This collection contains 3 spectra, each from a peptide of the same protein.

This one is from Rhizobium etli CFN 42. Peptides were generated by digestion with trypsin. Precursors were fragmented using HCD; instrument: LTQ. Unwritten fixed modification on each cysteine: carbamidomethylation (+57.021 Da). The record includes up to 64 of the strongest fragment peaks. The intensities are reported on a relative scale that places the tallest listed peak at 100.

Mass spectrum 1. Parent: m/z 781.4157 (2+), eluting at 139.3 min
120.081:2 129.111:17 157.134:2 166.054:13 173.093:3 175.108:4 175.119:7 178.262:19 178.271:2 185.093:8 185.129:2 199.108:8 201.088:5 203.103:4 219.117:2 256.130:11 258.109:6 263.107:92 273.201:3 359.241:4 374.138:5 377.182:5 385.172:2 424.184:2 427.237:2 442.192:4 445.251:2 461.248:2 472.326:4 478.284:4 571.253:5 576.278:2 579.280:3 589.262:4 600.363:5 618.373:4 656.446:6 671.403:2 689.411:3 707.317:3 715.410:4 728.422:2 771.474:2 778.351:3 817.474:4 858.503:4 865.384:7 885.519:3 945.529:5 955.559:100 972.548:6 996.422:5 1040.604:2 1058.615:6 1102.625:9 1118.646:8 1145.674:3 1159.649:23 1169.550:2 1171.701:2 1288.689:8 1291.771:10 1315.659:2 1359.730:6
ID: TTAEGFPSDAIILAR
ID confidence: confident, 99%
Marked peaks: F immonium 120.081 | int(AI-CO) 157.134 | int(TA) 173.093 | a2 175.108 | y1 175.119 | b2-H2O 185.093 | int(AI) 185.129 | int(AE) 201.088 | b2 203.103 | b3-H2O 256.130 | int(AEG) 258.109 | y3 359.241 | b4-H2O 385.172 | b5-H2O 442.192 | y4 472.326 | y9²⁺ 478.284 | b6-H2O 589.262 | y6 656.446 | y7 771.474 | y8 858.503 | y9 955.559 | y10 1102.625 | y11 1159.649 | y12 1288.689 | y13 1359.730

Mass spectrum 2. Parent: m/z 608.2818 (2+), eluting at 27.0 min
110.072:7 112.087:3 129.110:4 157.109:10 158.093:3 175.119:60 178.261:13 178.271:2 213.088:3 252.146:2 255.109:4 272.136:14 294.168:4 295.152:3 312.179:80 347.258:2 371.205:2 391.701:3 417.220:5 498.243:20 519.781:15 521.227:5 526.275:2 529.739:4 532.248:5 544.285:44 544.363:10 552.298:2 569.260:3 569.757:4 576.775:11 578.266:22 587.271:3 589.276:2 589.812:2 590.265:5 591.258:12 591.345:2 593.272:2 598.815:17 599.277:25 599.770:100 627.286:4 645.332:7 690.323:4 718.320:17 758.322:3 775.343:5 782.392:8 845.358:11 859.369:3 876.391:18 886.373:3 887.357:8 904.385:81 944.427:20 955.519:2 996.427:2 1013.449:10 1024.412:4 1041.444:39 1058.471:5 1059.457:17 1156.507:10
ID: RDVSMEGEHR
ID confidence: confident, 99%
Marked peaks: H immonium 110.072 | R-NH3 immonium 112.087 | y1-H2O 157.109 | y1-NH3 158.093 | y1 175.119 | b2-NH3 255.109 | b2 272.136 | y2-H2O 294.168 | y2-NH3 295.152 | y2 312.179 | b3 371.205 | y4 498.243 | b9²⁺ 521.227 | b5 589.276 | p-H2O²⁺ 599.277 | p-NH3²⁺ 599.770 | y5 627.286 | a6 690.323 | b6 718.320 | y6 758.322 | b7 775.343 | y7 845.358 | a8 876.391 | b8-H2O 886.373 | b8-NH3 887.357 | b8 904.385 | y8 944.427 | a9 1013.449 | b9-NH3 1024.412 | b9 1041.444 | y9 1059.457

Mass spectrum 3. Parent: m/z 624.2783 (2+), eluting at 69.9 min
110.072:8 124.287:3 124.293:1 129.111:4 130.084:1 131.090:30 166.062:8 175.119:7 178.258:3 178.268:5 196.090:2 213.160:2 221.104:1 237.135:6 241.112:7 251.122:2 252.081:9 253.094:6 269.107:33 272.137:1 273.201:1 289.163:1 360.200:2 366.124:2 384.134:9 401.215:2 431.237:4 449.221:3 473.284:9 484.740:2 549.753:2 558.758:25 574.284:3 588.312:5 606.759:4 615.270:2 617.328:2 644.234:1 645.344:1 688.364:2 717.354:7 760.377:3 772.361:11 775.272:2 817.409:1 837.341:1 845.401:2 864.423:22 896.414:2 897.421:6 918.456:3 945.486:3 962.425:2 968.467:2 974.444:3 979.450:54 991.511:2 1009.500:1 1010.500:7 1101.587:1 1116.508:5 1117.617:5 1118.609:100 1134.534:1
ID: MHDFEDLANR
ID confidence: confident, 99%
Marked peaks: H immonium 110.072 | y1 175.119 | a2 241.112 | int(HD) 253.094 | b2 269.107 | y2-NH3 272.137 | y2 289.163 | y3 360.200 | b3-H2O 366.124 | b3 384.134 | y4 473.284 | y9-H2O²⁺ 549.753 | y9²⁺ 558.758 | y5 588.312 | p-H2O²⁺ 615.270 | y6 717.354 | b6 775.272 | y7 864.423 | y8-NH3 962.425 | y8 979.450 | y9 1116.508

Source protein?
phosphoenolpyruvate--protein phosphotransferase (ptsP, Q2K3T0).

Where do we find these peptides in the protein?
RDVSMEGEHR (239-248), MHDFEDLANR (304-313), TTAEGFPSDAIILAR (325-339).

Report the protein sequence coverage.
Covered residues: 35/755 (5%).